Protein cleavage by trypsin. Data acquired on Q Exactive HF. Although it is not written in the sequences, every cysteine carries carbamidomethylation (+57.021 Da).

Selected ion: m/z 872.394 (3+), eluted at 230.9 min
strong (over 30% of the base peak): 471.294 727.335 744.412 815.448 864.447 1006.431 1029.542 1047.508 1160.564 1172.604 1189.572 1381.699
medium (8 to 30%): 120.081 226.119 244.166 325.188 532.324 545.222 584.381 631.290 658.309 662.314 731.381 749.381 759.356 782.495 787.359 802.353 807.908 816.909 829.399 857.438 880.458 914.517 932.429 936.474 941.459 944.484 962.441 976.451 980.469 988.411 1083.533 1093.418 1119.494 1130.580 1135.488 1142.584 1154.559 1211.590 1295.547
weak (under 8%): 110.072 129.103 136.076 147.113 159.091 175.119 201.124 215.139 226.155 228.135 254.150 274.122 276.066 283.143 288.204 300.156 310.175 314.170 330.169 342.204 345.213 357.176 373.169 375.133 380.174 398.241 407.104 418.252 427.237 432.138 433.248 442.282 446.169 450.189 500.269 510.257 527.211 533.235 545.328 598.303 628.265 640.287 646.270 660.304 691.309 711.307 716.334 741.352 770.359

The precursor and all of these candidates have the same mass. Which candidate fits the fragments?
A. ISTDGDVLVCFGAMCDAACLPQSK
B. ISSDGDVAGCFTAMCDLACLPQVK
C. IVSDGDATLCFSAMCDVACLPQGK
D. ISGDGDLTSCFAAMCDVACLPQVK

D, i.e. ISGDGDLTSCFAAMCDVACLPQVK. The matched b and y ions number 2 for A, 7 for B, 3 for C and 15 for D.

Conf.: 99%
Assignments:
mz,ion
147.113,y1+
471.294,y4+
584.381,y5+
744.412,y6+
815.448,y7+
914.517,y8+
1029.542,y9+
1189.572,y10+
201.124,b2+
373.169,b4+
545.222,b6+
658.309,b7+
759.356,b8+
1006.431,b10+
1295.547,b13+
129.103,y1-H2O+
527.211,b6-H2O+
640.287,b7-H2O+
741.352,b8-H2O+
988.411,b10-H2O+
1135.488,b11-H2O+
215.139,internal-LT
226.119,internal-PQ
228.135,internal-QV
274.122,internal-CL
276.066,internal-CD
325.188,internal-PQV
330.169,internal-DLT
375.133,internal-CDV
407.104,internal-MCD
446.169,internal-CDVA
120.081,imm F